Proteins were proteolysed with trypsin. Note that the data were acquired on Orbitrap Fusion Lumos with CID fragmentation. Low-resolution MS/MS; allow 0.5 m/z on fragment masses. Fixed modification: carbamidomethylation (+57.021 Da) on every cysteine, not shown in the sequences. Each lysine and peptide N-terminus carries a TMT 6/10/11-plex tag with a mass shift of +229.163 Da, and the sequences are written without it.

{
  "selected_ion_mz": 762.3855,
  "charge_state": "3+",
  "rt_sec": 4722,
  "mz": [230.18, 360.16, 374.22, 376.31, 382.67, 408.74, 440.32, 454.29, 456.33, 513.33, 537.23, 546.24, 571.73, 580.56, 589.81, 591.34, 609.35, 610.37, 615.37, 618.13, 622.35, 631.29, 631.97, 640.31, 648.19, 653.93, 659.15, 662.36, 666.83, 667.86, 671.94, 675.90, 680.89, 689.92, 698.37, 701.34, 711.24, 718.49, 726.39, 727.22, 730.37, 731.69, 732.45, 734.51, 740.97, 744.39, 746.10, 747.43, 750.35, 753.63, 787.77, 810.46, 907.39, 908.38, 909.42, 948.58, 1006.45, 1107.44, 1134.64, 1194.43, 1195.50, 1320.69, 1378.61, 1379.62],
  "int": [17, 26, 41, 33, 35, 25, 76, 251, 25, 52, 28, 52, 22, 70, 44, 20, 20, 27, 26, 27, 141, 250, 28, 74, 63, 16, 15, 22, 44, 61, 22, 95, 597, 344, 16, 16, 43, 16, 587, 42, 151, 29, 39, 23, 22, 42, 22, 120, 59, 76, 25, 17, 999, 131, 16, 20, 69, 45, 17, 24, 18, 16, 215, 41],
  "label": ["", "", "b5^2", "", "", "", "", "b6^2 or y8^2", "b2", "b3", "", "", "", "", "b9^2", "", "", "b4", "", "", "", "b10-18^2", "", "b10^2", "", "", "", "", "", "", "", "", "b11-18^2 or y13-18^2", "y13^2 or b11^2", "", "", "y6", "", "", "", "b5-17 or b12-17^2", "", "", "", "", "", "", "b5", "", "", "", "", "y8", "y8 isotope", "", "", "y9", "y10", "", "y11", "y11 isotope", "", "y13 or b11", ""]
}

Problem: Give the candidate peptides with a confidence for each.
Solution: LIGPHCPSSTVPVMSASCR
Confidence: 99%
Lower-ranked matches: -